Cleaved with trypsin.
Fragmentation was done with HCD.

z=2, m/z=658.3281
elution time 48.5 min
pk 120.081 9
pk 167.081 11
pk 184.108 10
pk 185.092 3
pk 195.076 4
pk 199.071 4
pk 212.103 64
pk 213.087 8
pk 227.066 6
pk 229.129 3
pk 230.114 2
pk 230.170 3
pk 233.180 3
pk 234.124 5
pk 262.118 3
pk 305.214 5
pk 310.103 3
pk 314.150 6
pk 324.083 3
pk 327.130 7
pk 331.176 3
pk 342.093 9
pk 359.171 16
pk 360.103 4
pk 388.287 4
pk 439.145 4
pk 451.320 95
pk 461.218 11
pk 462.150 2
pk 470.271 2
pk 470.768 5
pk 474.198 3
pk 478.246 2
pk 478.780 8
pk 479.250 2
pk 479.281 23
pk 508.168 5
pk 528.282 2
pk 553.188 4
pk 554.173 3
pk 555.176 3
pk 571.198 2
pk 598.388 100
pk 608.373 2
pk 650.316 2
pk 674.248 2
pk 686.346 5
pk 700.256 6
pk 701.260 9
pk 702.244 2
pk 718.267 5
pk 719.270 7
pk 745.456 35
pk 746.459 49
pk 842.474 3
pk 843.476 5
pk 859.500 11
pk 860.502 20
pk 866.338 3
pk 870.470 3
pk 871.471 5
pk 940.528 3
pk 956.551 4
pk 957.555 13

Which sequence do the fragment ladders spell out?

From precursor m/z 658.3281 and charge 2+, the neutral mass comes to 1314.642 Da.

y ions in order from the C-terminus, measured from water plus a proton (19.018):
y1 451.320: +432.302 = K(+304.21)
y2 598.388: +147.068 = F
y3 745.456: +147.068 = F
y4 859.500: +114.044 = N
y5 956.551: +97.051 = P
How far from the last y ion to MH+? 359.10 = a gap, not read here

b series, N-terminal end first, starting from the mass of a proton (1.007):
b(n) 360.103: +359.096 = a gap, not read here
b(n) 571.198: +211.095 = perhaps N + P (order unknown)
b(n) 718.267: +147.069 = F
Gap between the last b ion and the whole peptide (MH+, less water): 579.37 = perhaps F + K(+304.21) (order unknown)

What the steps support is [359.096]PNFFK(+304.21); they leave the rest open.

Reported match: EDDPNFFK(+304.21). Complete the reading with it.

359.096 = EDD (calculated 359.096)
Its calculated mass is 1314.642 Da, and the precursor gives 1314.642.

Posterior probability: 99%
Fragment assignments: 120.081 imm(F), 184.108 int. PN-CO, 185.092 int. DP-CO, 212.103 int. PN, 213.087 int. DP, 227.066 b2-H2O, 234.124 int. NF-CO, 262.118 int. NF, 305.214 cleaved tag, 327.130 int. DPN, 342.093 b3-H2O, 359.171 int. PNF, 360.103 b3, 439.145 b4-H2O, 451.320 y1, 470.271 y5-NH3++, 474.198 int. DPNF, 478.780 y5++, 553.188 b5-H2O, 554.173 b5-NH3, 571.198 b5, 598.388 y2, 700.256 b6-H2O, 718.267 b6, 745.456 y3, 842.474 y4-NH3, 859.500 y4, 956.551 y5